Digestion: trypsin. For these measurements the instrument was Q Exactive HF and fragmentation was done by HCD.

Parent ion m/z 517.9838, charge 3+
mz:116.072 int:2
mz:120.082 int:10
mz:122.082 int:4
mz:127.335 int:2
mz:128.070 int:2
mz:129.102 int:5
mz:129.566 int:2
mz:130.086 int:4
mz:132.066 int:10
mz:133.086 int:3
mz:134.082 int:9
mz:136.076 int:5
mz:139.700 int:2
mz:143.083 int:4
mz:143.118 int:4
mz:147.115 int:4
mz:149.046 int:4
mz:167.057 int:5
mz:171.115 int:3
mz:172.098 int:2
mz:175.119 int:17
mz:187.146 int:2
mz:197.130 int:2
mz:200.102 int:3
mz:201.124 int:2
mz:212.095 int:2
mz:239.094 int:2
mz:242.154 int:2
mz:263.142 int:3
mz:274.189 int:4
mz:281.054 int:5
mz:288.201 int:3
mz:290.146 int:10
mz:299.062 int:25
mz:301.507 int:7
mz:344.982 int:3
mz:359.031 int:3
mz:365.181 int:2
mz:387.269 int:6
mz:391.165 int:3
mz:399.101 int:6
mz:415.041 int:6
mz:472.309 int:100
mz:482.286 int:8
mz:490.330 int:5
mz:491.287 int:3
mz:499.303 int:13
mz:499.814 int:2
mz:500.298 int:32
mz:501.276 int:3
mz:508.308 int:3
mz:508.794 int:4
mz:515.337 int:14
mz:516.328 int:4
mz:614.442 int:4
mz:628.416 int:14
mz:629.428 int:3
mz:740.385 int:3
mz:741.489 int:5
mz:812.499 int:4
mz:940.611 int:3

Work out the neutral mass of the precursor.
1550.930 Da, the result of (m/z minus 1.00728) times 3.

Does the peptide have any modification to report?
No, none.

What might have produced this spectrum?
* AAGLGELGAALLQLVR [very high]

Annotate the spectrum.
175.119 is y1+; 274.189 is y2+; 387.269 is y3+; 515.337 is y4+; 628.416 is y5+; 741.489 is y6+; 940.611 is y9+; 143.083 is b2+; 200.102 is b3+; 740.385 is b9+

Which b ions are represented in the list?
b2, b3 and b9.